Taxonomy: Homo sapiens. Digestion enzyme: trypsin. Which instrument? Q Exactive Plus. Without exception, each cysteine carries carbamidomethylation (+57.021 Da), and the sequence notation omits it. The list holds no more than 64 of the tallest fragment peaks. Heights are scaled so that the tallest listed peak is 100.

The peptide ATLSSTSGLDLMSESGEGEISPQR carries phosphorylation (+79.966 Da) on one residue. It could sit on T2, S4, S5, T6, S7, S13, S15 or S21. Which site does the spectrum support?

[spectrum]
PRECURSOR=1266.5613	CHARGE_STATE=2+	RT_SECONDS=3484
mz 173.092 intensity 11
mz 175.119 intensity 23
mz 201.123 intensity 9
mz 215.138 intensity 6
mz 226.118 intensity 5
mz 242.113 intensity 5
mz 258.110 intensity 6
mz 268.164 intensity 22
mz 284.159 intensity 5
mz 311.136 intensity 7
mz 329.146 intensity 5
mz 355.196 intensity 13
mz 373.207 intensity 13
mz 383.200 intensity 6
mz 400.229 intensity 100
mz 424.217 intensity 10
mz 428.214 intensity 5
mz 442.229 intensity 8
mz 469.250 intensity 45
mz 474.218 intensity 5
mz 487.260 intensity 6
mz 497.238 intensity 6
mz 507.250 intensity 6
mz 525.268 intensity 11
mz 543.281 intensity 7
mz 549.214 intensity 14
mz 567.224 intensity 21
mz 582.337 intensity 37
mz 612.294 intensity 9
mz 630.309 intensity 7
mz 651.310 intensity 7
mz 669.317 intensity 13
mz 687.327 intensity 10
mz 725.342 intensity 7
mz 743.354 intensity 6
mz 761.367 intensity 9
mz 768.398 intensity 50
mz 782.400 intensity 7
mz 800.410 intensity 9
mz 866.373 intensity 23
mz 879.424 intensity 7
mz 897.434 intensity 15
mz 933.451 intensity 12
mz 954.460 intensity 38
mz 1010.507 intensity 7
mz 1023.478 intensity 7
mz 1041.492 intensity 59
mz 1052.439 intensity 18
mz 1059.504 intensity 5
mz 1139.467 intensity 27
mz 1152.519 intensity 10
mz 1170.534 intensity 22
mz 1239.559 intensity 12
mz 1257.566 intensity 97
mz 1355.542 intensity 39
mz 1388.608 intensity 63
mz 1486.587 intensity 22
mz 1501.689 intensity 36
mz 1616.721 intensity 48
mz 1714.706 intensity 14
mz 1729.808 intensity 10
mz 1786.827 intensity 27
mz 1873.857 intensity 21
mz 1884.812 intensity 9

S21 is the site: ATLSSTSGLDLMSESGEGEIS[Phospho]PQR. Putting the modification on S21 matches y_4 at 567.224, y_7 at 866.373 and y_9 at 1052.439; putting it on S15 does not. Evidence: y_4 at 567.224, y_7 at 866.373 and y_10 at 1139.467. Fits S21. Does not fit S13. The ions y_7 at 866.373, y_10 at 1139.467 and y_12 at 1355.542 fit S21 and not S7.

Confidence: 0.99
Peak labels:
- b_2, 173.092
- y_1, 175.119
- internal LS, 201.123
- internal TL, 215.138
- internal PQ, 226.118
- b_3-H2O, 268.164
- b_4-H2O, 355.196
- b_4, 373.207
- y_3-NH3, 383.200
- y_3, 400.229
- b_5-H2O, 442.229
- y_4-H3PO4, 469.250
- b_6-H2O, 543.281
- y_4-H2O, 549.214
- y_4, 567.224
- y_5-H3PO4, 582.337
- b_7-H2O, 630.309
- b_8-H2O, 687.327
- y_7-H3PO4, 768.398
- b_9-H2O, 800.410
- y_7, 866.373
- y_8-H3PO4, 897.434
- b_10, 933.451
- y_9-H3PO4, 954.460
- y_10-H3PO4, 1041.492
- y_9, 1052.439
- y_10, 1139.467
- y_11-H3PO4, 1170.534
- parent-H2O 2+, 1257.566
- y_12, 1355.542
- y_13-H3PO4, 1388.608
- y_13, 1486.587
- y_14-H3PO4, 1501.689
- y_15-H3PO4, 1616.721
- y_15, 1714.706
- y_16-H3PO4, 1729.808
- y_17-H3PO4, 1786.827
- y_18-H3PO4, 1873.857
- y_17, 1884.812